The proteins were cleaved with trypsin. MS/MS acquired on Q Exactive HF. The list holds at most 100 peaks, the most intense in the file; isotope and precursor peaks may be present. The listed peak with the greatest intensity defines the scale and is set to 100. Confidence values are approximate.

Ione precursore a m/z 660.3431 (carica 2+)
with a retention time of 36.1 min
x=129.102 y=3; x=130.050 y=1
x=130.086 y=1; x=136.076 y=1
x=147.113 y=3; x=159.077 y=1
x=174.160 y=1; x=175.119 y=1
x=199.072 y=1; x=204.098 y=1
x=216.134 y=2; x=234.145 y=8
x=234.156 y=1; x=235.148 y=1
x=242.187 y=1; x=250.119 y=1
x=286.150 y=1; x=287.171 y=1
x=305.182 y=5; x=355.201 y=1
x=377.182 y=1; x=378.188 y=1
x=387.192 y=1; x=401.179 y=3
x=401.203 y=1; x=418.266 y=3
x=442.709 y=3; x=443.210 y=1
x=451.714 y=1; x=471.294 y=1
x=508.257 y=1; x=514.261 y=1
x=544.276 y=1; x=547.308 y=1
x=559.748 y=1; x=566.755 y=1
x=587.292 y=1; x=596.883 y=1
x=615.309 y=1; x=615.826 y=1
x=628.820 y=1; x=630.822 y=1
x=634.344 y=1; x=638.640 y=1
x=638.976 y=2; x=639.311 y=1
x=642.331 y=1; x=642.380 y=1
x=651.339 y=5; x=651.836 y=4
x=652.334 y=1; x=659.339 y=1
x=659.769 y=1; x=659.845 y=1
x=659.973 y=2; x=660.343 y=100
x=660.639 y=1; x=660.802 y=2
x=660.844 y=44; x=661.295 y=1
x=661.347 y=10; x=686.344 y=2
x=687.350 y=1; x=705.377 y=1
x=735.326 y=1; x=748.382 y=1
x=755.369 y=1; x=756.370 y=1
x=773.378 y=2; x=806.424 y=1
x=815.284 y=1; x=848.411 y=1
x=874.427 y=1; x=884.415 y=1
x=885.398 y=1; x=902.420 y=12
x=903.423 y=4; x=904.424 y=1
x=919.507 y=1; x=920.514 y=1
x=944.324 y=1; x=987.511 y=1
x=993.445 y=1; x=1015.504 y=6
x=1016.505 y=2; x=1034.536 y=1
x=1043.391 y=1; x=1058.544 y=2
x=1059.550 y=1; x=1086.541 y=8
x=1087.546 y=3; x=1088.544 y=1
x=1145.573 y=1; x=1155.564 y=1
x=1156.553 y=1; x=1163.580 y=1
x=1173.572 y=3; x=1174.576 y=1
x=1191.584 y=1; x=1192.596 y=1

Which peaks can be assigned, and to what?
147.113 y1, 234.145 y2, 305.182 y3, 418.266 y4, 547.308 y5, 634.344 y6, 705.377 y7, 806.424 y8, 919.507 y9, 1034.536 y10, 1163.580 y11, 286.150 b2, 401.179 b3, 514.261 b4, 615.309 b5, 686.344 b6, 773.378 b7, 387.192 b7^2+, 902.420 b8, 451.714 b8^2+, 1015.504 b9, 508.257 b9^2+, 1086.541 b10, 1173.572 b11, 587.292 b11^2+, 129.102 y1-H2O, 130.086 y1-NH3, 216.134 y2-H2O, 287.171 y3-H2O, 1145.573 y11-H2O, 755.369 b7-H2O, 378.188 b7-H2O^2+, 884.415 b8-H2O, 885.398 b8-NH3, 442.709 b8-H2O^2+, 1155.564 b11-H2O, 1156.553 b11-NH3, 874.427 a8, 987.511 a9, 1058.544 a10, 651.339 precursor-H2O^2+, 660.343 precursor^2+, 159.077 internal AS, 401.203 internal DLTA, 235.148 y2 13C, 443.210 b8-H2O^2+ 13C, 651.836 precursor-H2O^2+ 13C, 652.334 precursor-H2O^2+ 13C2, 660.844 precursor^2+ 13C, 661.347 precursor^2+ 13C2, 687.350 b6 13C, 756.370 b7-H2O 13C, 903.423 b8 13C, 904.424 b8 13C2, 920.514 y9 13C, 1016.505 b9 13C, 1059.550 a10 13C, 1087.546 b10 13C, 1088.544 b10 13C2, 1174.576 b11 13C

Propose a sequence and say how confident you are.
REDLTASELASK
Match confidence: 99%
Alternative assignments: none close

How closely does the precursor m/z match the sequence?
The calculated value is m/z 660.3437, and the resulting error is -0.9 ppm.

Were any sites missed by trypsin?
It contains 1, located after R1.

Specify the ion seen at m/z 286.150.
Peak m/z 286.150 -> b2: the first 2 residues (RE), charge 1+.